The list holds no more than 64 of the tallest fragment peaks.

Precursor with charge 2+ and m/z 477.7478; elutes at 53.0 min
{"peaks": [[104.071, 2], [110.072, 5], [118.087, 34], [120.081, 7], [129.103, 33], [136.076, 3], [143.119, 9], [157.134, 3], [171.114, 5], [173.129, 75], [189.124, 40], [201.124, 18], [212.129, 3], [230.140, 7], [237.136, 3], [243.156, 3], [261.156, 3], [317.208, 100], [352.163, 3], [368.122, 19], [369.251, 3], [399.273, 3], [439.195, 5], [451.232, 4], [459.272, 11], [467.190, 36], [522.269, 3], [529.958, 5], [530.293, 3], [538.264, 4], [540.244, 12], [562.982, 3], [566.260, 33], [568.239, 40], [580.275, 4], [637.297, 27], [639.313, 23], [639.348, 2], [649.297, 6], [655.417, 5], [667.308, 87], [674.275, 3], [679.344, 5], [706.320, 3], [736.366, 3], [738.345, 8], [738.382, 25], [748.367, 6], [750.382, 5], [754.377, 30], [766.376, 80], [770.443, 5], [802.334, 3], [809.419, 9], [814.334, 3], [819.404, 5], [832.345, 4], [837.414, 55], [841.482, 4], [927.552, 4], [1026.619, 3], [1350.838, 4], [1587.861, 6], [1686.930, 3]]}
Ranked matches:
* SLDDHVVAV	99%
PTMs: none
Elemental formula: C41H67N11O15
Precursor error: -0.8 ppm
Intensity explained: 65%
Cleavages seen: 6 of 8
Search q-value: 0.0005
Protein: WD repeat-containing protein 27 (WDR27, A2RRH5)
Species: Homo sapiens
Residues whose order the peaks leave open: S1-L2, D4-H5
Marked peaks:
- imm. H, 110.07
- y1, 118.09
- y2-H2O, 171.11
- a2, 173.13
- y2, 189.12
- b2, 201.12
- int. HV, 237.14
- int. DHV, 352.16
- int. DDH, 368.12
- y4-H2O, 369.25
- int. DHVV, 451.23
- int. DDHV, 467.19
- a5, 540.24
- b5, 568.24
- a6, 639.31
- y6, 639.35
- b6-H2O, 649.30
- b6, 667.31
- y7-H2O, 736.37
- a7, 738.38
- b7-H2O, 748.37
- y7, 754.38
- b7, 766.38
- a8, 809.42
- b8-H2O, 819.40
- b8, 837.41

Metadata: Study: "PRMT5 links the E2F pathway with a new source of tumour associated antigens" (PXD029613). The analysed material came from Homo sapiens. Experimental condition: strain: HCT116; material: colon cancer cells. The analysis was done without digesting the sample with a protease. Spectra from Orbitrap Fusion Lumos.